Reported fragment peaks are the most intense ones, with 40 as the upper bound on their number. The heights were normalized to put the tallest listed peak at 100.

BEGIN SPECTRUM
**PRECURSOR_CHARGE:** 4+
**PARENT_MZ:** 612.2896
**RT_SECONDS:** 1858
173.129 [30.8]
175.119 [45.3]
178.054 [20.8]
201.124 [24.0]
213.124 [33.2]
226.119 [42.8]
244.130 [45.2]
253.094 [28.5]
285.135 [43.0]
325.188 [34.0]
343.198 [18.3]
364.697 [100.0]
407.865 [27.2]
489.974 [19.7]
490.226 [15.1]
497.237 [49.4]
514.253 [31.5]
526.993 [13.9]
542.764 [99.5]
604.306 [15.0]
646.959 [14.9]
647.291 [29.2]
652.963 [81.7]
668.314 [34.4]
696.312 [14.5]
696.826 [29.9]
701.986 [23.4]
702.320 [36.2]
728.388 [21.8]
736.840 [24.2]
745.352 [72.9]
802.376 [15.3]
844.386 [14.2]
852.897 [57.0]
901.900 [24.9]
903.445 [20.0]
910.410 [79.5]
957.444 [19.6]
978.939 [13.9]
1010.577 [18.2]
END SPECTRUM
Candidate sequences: {"(carb)-VTVFHDTNPGNHGPSDSFYRR": "90%"}
Modifications: carbamylation on the N-terminus; Elemental formula: C106H152N34O34; Monoisotopic mass: 2445.1210 Da; Share of listed intensity explained: 84%; Protein's organism: Candidatus Nitrospira; Measured neutral mass: 2445.129 Da; Residues the ladder does not order: V1-T2, T7-N8, P14-S15, S17-R20
Annotated peaks: TV-CO internal (173.129); y1 (175.119); TV internal (201.124); b2-H2O (226.119); b2 (244.130); HD internal (253.094); FH internal (285.135); b3-H2O (325.188); b3 (343.198); y5++ (364.697); y10+++ (407.865); y13+++ (497.237); y8++ (514.253); y9++ (542.764); y17+++ (652.963); y11++ (668.314); y12++ (696.826); y18+++ (701.986); y18+++ isotope (702.320); y5 (728.388); y13-NH3++ (736.840); y13++ (745.352); b15++ (802.376); y15-NH3++ (844.386); y15++ (852.897); y16-NH3++ (901.900); y16++ (910.410); b8 (957.444); y17++ (978.939)

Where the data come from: The origin of the sample is Candidatus Nitrospira inopinata. Cleaved with trypsin. Instrument and fragmentation method: Q Exactive HF, HCD.